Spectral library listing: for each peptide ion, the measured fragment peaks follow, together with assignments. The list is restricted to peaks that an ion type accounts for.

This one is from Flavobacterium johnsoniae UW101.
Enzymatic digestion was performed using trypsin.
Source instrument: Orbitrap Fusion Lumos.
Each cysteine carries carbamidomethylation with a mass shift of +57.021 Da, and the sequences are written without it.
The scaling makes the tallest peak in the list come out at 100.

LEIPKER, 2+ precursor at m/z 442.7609
mz = 102.054 intensity = 1 ann = imm. E
mz = 175.118 intensity = 10 ann = y1
mz = 215.138 intensity = 33 ann = a2
mz = 226.154 intensity = 3 ann = int PK
mz = 243.133 intensity = 54 ann = b2
mz = 265.157 intensity = 14 ann = y4++
mz = 304.160 intensity = 2 ann = y2
mz = 321.699 intensity = 5 ann = y5++
mz = 355.196 intensity = 2 ann = int PKE
mz = 377.214 intensity = 1 ann = y6-H2O++
mz = 432.254 intensity = 3 ann = y3
mz = 512.280 intensity = 6 ann = y4-NH3
mz = 529.306 intensity = 100 ann = y4
mz = 625.365 intensity = 2 ann = y5-NH3
mz = 642.390 intensity = 28 ann = y5
mz = 753.421 intensity = 2 ann = y6-H2O
mz = 771.431 intensity = 14 ann = y6
ID confidence: 99%

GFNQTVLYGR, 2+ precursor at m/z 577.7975
mz = 120.080 intensity = 37 ann = imm. F
mz = 136.075 intensity = 7 ann = imm. Y
mz = 175.118 intensity = 15 ann = y1
mz = 177.101 intensity = 69 ann = a2
mz = 205.096 intensity = 18 ann = b2
mz = 215.113 intensity = 6 ann = y2-NH3
mz = 232.139 intensity = 36 ann = y2
mz = 243.108 intensity = 21 ann = int NQ
mz = 319.139 intensity = 8 ann = b3
mz = 378.175 intensity = 11 ann = y3-NH3
mz = 395.202 intensity = 45 ann = y3
mz = 409.728 intensity = 7 ann = y7-H2O++
mz = 491.259 intensity = 5 ann = y4-NH3
mz = 508.285 intensity = 85 ann = y4
mz = 607.353 intensity = 76 ann = y5
mz = 690.390 intensity = 5 ann = y6-H2O
mz = 708.400 intensity = 100 ann = y6
mz = 818.447 intensity = 10 ann = y7-H2O
mz = 819.435 intensity = 16 ann = y7-NH3
mz = 836.457 intensity = 38 ann = y7
mz = 932.487 intensity = 5 ann = y8-H2O
mz = 933.474 intensity = 15 ann = y8-NH3
mz = 950.499 intensity = 38 ann = y8
ID confidence: 99%

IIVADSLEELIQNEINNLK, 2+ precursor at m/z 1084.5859
mz = 199.179 intensity = 75 ann = a2
mz = 227.174 intensity = 100 ann = b2
mz = 229.092 intensity = 14 ann = int NN
mz = 260.196 intensity = 11 ann = y2
mz = 274.102 intensity = 10 ann = int ADS
mz = 286.138 intensity = 17 ann = int VAD
mz = 326.243 intensity = 27 ann = b3
mz = 342.176 intensity = 16 ann = int INN
mz = 372.149 intensity = 14 ann = int QNE
mz = 372.175 intensity = 13 ann = int LEE
mz = 374.238 intensity = 19 ann = y3
mz = 387.186 intensity = 10 ann = int ADSL
mz = 471.254 intensity = 18 ann = y4-NH3
mz = 485.233 intensity = 11 ann = int IQNE
mz = 488.280 intensity = 51 ann = y4
mz = 581.327 intensity = 10 ann = b6-H2O
mz = 599.336 intensity = 13 ann = b6
mz = 601.364 intensity = 28 ann = y5
mz = 730.405 intensity = 16 ann = y6
mz = 827.419 intensity = 12 ann = y7-NH3
mz = 844.448 intensity = 34 ann = y7
mz = 954.495 intensity = 11 ann = y8-H2O
mz = 955.480 intensity = 29 ann = y8-NH3
mz = 970.502 intensity = 14 ann = b9
mz = 972.505 intensity = 33 ann = y8
mz = 1198.671 intensity = 21 ann = y10
mz = 1327.712 intensity = 18 ann = y11
mz = 1456.753 intensity = 19 ann = y12
ID confidence: 99%

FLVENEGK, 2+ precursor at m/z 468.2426
mz = 120.080 intensity = 100 ann = imm. F
mz = 129.101 intensity = 6 ann = y1-H2O
mz = 130.085 intensity = 1 ann = y1-NH3
mz = 147.112 intensity = 4 ann = y1
mz = 185.164 intensity = 4 ann = int LV-CO
mz = 186.123 intensity = 3 ann = y2-H2O
mz = 201.122 intensity = 3 ann = int VE-CO
mz = 204.133 intensity = 19 ann = y2
mz = 213.159 intensity = 2 ann = int LV
mz = 216.097 intensity = 2 ann = int EN-CO
mz = 226.081 intensity = 4 ann = int EN-H2O
mz = 229.117 intensity = 6 ann = int VE
mz = 233.164 intensity = 92 ann = a2
mz = 244.092 intensity = 9 ann = int EN
mz = 261.159 intensity = 23 ann = b2
mz = 301.113 intensity = 3 ann = int NEG
mz = 315.165 intensity = 10 ann = y3-H2O
mz = 333.176 intensity = 8 ann = y3
mz = 343.160 intensity = 7 ann = int VEN
mz = 355.123 intensity = 2 ann = int ENE-H2O
mz = 373.134 intensity = 3 ann = int ENE
mz = 429.207 intensity = 1 ann = y4-H2O
mz = 430.191 intensity = 6 ann = y4-NH3
mz = 447.218 intensity = 24 ann = y4
mz = 472.202 intensity = 5 ann = int VENE
mz = 558.249 intensity = 11 ann = y5-H2O
mz = 576.260 intensity = 32 ann = y5
mz = 657.317 intensity = 3 ann = y6-H2O
mz = 658.304 intensity = 4 ann = y6-NH3
mz = 675.327 intensity = 88 ann = y6
mz = 788.411 intensity = 18 ann = y7
ID confidence: 99%

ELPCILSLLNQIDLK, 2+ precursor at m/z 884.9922
mz = 147.112 intensity = 33 ann = y1
mz = 215.138 intensity = 50 ann = a2
mz = 260.196 intensity = 43 ann = y2
mz = 371.173 intensity = 90 ann = int LPC
mz = 375.221 intensity = 64 ann = y3
mz = 843.494 intensity = 43 ann = y7
mz = 1043.601 intensity = 93 ann = y9
mz = 1156.682 intensity = 100 ann = y10
mz = 1269.773 intensity = 45 ann = y11
ID confidence: 99%